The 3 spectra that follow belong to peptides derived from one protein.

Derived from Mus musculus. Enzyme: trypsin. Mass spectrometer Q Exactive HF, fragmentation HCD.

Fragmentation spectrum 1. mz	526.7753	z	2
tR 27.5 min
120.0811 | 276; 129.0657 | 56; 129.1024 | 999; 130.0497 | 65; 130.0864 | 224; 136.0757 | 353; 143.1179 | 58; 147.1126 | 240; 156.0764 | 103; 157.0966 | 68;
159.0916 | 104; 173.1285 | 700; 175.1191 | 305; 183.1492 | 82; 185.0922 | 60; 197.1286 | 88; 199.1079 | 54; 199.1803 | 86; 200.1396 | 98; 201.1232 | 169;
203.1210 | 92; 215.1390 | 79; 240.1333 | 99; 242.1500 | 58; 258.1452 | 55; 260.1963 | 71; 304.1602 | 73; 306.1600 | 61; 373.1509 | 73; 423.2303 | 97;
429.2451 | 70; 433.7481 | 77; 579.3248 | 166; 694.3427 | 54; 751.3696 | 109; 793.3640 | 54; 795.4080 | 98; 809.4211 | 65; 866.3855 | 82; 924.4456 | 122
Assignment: KEGWEYLK (99%)
Matched peaks: 129.10 (y1-H2O+) | 136.08 (Imm-Y) | 147.11 (y1+) | 130.09 (y1-NH3+) | 924.45 (y7+) | 159.09 (Imm-W) | 240.13 (b2-H2O+) | 795.41 (y6+) | 373.15 (int. EGW) | 260.20 (y2+) | 258.15 (b2+)

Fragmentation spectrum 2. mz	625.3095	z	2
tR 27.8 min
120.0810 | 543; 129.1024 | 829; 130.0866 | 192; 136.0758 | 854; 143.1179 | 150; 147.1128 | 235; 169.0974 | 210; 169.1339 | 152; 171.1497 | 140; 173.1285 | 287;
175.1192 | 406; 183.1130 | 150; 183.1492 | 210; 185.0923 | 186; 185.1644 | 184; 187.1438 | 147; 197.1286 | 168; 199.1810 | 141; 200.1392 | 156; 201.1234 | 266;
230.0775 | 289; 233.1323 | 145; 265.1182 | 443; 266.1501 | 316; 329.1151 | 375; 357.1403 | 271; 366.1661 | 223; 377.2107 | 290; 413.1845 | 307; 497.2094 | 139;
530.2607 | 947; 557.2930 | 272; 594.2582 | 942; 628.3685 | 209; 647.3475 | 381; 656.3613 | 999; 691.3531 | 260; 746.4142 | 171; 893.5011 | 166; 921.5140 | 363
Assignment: KAEEVVPPAM[Oxidation]Y (99%)
Matched peaks: 656.36 (b6+) | 530.26 (y5-CH4SO+) | 594.26 (y5+) | 136.08 (Imm-Y) | 265.12 (y2-CH4SO+) | 329.12 (y2+) | 266.15 (int. PPA) | 413.18 (int. PPAM[Oxidation]) | 377.21 (b7++) | 557.29 (b5+) | 628.37 (a6+) | 200.14 (b2+) | 183.11 (b2-NH3+) | 497.21 (y4+)

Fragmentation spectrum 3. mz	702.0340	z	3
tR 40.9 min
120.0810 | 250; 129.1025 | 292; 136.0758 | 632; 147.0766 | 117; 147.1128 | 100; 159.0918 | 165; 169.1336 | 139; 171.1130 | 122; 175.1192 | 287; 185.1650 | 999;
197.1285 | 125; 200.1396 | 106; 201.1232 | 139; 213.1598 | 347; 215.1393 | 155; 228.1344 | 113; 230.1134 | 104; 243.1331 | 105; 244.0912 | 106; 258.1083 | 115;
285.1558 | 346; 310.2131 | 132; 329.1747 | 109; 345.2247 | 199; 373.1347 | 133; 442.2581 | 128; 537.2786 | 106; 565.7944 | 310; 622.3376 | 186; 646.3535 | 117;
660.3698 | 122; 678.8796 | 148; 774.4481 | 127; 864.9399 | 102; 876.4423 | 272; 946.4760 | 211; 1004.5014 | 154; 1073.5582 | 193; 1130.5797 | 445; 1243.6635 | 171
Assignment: LVYDQELLGPSDKSEAALR (99%)
Matched peaks: 185.17 (a2+) | 136.08 (Imm-Y) | 1130.58 (y11+) | 213.16 (b2+) | 565.79 (y11++) | 175.12 (y1+) | 946.48 (y17++) | 1073.56 (y10+) | 622.34 (y12++) | 1243.66 (y12+) | 215.14 (int. EL-CO) | 678.88 (y13++) | 373.13 (int. DQE) | 774.45 (y7+) | 171.11 (int. LG) | 646.35 (y6+) | 258.11 (int. QE) | 537.28 (y10++) | 244.09 (int. DQ) | 243.13 (int. EL) | 230.11 (int. QE-CO) | 864.94 (y16++)

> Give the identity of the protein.
MICOS complex subunit MIC13 (Micos13, Q8R404).

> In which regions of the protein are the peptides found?
LVYDQELLGPSDKSEAALR (24-42), KAEEVVPPAMY (43-53), KEGWEYLK (108-115).

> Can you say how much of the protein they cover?
38 out of 119 residues (32%).